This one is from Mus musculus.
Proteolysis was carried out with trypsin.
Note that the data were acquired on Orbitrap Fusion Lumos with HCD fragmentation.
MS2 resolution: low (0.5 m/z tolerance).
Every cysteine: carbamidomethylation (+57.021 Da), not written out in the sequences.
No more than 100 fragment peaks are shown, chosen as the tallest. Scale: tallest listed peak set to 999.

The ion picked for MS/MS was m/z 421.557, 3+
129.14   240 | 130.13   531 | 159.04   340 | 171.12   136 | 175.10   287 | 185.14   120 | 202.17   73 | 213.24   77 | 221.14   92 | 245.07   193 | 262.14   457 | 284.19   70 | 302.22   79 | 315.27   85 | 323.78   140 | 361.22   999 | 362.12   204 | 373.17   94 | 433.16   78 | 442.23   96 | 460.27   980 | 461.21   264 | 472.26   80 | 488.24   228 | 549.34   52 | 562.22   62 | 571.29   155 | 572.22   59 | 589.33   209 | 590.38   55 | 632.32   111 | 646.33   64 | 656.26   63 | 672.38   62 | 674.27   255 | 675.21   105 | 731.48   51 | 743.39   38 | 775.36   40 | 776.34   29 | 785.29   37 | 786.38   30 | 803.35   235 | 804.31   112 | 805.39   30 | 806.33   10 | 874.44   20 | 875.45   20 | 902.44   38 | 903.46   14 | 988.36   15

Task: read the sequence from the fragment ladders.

The precursor is at m/z 421.557, its charge is 3+, and its neutral mass is 1261.649 Da.

From a start of water plus a proton (19.018), the y ions read from the C-terminal end:
y1 175.10: +156.08 = R
y2 262.14: +87.04 = S
y3 361.22: +99.08 = V
y4 460.27: +99.05 = V
y5 589.33: +129.06 = E
y6 775.36: +186.03 = W
Subtracting the last y ion from MH+: 487.30 = a stretch of undetermined residues

b ladder, read from the N-terminal end, beginning with a proton (1.007):
b? 373.17: +372.16 = a gap consistent with W + W
b? 488.24: +115.07 = D
b? 674.27: +186.03 = W
b? 803.35: +129.08 = E
b? 902.44: +99.09 = V
Delta mass, final b ion to full peptide (MH+ minus water): 342.21 = a gap (could be R + W, in either order)

These steps get as far as [372.16]DWEVVSR, leaving the gaps open.

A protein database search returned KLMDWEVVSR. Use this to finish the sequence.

KLM accounts for the 372.16 gap (calc. 372.220).
Peptide mass: 1261.649 Da (calculated).

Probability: 99%
Ions assigned: 159.04 [imm W]; 175.10 [y1+]; 245.07 [y2-NH3+ or b4++]; 262.14 [y2+]; 361.22 [y3+]; 362.12 [y3+ iso1]; 373.17 [b3+]; 442.23 [y4-H2O+]; 460.27 [y4+]; 461.21 [y4+ iso1]; 488.24 [b4+]; 571.29 [y5-H2O+]; 572.22 [y5-H2O+ iso1]; 589.33 [y5+]; 590.38 [y5+ iso1]; 656.26 [b5-H2O+]; 674.27 [b5+]; 675.21 [b5+ iso1]; 775.36 [y6+]; 785.29 [b6-H2O+]; 803.35 [b6+]; 804.31 [b6+ iso1]; 902.44 [b7+]; 903.46 [b7+ iso1]